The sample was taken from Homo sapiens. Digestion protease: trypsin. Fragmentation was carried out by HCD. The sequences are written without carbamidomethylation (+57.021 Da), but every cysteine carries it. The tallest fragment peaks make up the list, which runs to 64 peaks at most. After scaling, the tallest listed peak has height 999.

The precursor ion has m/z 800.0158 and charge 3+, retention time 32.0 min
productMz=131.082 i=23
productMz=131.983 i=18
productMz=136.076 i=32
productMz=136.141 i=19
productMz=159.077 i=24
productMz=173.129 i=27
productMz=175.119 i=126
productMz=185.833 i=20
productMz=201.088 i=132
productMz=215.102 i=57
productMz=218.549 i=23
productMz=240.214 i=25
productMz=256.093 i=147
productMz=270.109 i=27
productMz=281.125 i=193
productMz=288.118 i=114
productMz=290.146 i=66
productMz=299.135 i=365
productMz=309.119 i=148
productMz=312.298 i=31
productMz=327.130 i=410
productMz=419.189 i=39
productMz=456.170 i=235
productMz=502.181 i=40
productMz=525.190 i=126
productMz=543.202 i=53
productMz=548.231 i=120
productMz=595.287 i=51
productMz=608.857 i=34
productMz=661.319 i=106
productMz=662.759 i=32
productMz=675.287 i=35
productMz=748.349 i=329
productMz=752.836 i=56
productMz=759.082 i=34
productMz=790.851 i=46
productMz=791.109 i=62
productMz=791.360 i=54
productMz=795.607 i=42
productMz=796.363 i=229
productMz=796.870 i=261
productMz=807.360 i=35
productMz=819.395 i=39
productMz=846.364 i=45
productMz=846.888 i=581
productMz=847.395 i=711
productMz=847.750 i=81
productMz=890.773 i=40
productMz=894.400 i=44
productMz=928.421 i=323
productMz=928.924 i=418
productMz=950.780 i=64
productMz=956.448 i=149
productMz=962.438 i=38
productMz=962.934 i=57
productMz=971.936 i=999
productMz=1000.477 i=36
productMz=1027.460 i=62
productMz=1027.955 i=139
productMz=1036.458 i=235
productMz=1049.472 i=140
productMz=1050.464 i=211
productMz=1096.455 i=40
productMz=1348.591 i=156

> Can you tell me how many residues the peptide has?
A total of 22 residues.

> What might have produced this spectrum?
(pyro)-QGSAESYTSRPSDSDVSLEEDR
Posterior probability: 0.99
Alternative assignments: -

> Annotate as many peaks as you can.
| m/z | ion |
|---|---|
| 175.119 | y(1) |
| 290.146 | y(2) |
| 419.189 | y(3) |
| 548.231 | y(4) |
| 661.319 | y(5) |
| 748.349 | y(6) |
| 962.438 | y(8) |
| 1049.472 | y(9) |
| 1348.591 | y(12) |
| 796.363 | y(14)^2 |
| 846.888 | y(15)^2 |
| 928.421 | y(16)^2 |
| 971.936 | y(17)^2 |
| 1036.458 | y(18)^2 |
| 256.093 | b(3) |
| 327.130 | b(4) |
| 456.170 | b(5) |
| 543.202 | b(6) |
| 675.287 | b(13)^2 |
| 962.934 | y(17)-H2O^2 |
| 1027.460 | y(18)-H2O^2 |
| 309.119 | b(4)-H2O |
| 525.190 | b(6)-H2O |
| 299.135 | a(4) |
| 131.082 | internal SA-CO |
| 159.077 | internal SA |
| 201.088 | internal AE |
| 215.102 | internal DV |
| 270.109 | internal SAE-H2O |
| 288.118 | internal SAE |
| 502.181 | internal PSDSD |
| 136.076 | Imm-Y |
| 796.870 | y(14)^2+i |
| 847.395 | y(15)^2+i |
| 928.924 | y(16)^2+i |
| 1027.955 | y(18)-H2O^2+i |

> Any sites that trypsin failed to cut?
None present.

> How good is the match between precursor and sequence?
The deviation from the calculated m/z of 800.0141 is +2.1 ppm.

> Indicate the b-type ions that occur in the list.
b3, b4, b5, b6 and b13.

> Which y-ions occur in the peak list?
y1, y2, y3, y4, y5, y6, y8, y9, y12, y14, y15, y16, y17 and y18.